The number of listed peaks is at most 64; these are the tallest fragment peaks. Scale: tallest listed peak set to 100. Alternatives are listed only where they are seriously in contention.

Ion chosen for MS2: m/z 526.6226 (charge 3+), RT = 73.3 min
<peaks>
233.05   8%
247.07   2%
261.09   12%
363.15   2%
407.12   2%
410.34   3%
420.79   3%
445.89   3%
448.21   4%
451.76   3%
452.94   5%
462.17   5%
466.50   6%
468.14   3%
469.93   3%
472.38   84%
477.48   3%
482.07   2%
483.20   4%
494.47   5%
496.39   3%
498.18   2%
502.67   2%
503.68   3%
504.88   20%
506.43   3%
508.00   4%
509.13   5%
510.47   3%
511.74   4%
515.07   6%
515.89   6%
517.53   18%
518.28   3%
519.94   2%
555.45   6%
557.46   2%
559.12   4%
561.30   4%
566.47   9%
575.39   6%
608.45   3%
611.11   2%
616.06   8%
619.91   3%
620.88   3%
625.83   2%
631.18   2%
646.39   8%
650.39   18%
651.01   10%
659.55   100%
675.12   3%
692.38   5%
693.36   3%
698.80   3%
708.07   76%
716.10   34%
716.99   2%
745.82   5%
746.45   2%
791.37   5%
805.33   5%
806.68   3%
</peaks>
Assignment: YPSVTRDIALVTDK
Probability: 99%
Other contenders: none
Mods: none | Share of listed intensity explained: 59% | Backbone bonds with an ion: 8 of 13 | Observed mass: 1576.846 Da
Fragment annotation: y3 363.15 | y4 462.17 | y5 575.39 | y6 646.39 | y10^2+ 566.47 | y12^2+ 659.55 | y13^2+ 708.07 | y13^3+ 472.38 | b2 261.09 | b13^2+ 716.10 | a2 233.05

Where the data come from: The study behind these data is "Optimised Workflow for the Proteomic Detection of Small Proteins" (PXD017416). Origin (species): Bacillus subtilis subsp. subtilis str. 168. Experimental condition: strain: 168 trp+; material: cells; extract: Lys-C digest; method: LTQ Orbitrap Elite, CID. Fragmented using CID. Fragment masses are of low resolution, good to about 0.5 m/z.